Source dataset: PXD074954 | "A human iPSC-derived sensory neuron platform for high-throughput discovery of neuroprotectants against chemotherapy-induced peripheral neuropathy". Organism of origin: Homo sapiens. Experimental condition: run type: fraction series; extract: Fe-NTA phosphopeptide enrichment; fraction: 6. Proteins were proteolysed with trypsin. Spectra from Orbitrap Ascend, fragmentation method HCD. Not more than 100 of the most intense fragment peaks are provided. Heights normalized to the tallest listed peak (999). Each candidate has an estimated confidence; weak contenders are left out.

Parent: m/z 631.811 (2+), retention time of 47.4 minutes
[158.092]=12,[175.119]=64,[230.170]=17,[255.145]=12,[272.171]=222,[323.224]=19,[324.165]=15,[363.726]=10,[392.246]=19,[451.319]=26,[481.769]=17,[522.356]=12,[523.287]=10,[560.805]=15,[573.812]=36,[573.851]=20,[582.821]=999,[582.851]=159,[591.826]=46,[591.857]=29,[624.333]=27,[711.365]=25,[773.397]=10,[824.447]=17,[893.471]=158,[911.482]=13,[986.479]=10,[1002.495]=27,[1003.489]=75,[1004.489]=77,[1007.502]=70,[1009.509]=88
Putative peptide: (tmtpro)-SMTSLS(ph)PR (confidence 99%)
Formula: C43[13C]7H89N12[15N]2O19PS
Calculated mass: 1261.6062 Da
Share of listed intensity explained: 67%
Bonds covered: 7 of 7
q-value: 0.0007
Species: Homo sapiens
Precursor neutral mass: 1261.607 Da
Labelled peaks: y1-NH3 158.092, y1 175.119, y2-NH3 255.145, y2 272.171, b1 392.246, b2 523.287, prec-H3PO4++ 582.821, b3 624.333, b4 711.365, y7-H3PO4 773.397, b5 824.447, b6-H3PO4 893.471